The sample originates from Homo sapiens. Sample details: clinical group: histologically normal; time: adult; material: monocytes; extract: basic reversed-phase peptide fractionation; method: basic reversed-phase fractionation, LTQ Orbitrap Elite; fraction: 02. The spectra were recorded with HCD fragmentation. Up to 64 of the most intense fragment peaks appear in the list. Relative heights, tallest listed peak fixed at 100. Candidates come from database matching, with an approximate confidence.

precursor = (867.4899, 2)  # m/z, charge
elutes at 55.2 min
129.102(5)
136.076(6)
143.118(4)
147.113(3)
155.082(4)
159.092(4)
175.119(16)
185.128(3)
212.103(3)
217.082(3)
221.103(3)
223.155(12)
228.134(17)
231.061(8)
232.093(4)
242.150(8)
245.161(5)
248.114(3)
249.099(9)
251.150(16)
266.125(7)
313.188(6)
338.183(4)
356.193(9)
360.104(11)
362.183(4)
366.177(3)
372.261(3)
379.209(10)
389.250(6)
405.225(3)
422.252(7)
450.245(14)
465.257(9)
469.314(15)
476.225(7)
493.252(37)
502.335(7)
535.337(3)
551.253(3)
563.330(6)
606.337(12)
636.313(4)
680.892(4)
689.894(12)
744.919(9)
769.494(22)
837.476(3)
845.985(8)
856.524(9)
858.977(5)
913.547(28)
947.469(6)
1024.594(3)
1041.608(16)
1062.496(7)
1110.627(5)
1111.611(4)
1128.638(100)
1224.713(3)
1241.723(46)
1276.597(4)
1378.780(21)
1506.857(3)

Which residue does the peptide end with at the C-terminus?
Arginine, i.e. R.

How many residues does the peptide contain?
Residue count: 16.

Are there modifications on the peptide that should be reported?
Yes. To be listed: carbamylation on the N-terminus.

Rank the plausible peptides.
[+43.0058]-AIQHISQGSPGILTLR
Certainty: firm, 99%

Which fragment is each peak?
1128.638  y11
1241.723  y12
493.252  b4
913.547  y9
769.494  y7
1378.780  y13
228.134  b2
175.119  y1
251.150  internal-HI
1041.608  y10
223.155  internal-HI-CO
606.337  b5
689.894  y13++
379.209  internal-IQH
744.919  y14-H2O++
856.524  y8
356.193  b3
465.257  a4
242.150  internal-IQ
502.335  y4
266.125  internal-QH
476.225  b4-NH3
389.250  y3
947.469  b9-H2O
1110.627  y11-H2O
858.977  p-NH3++
155.082  internal-PG
1111.611  y11-NH3
680.892  y13-H2O++
338.183  b3-H2O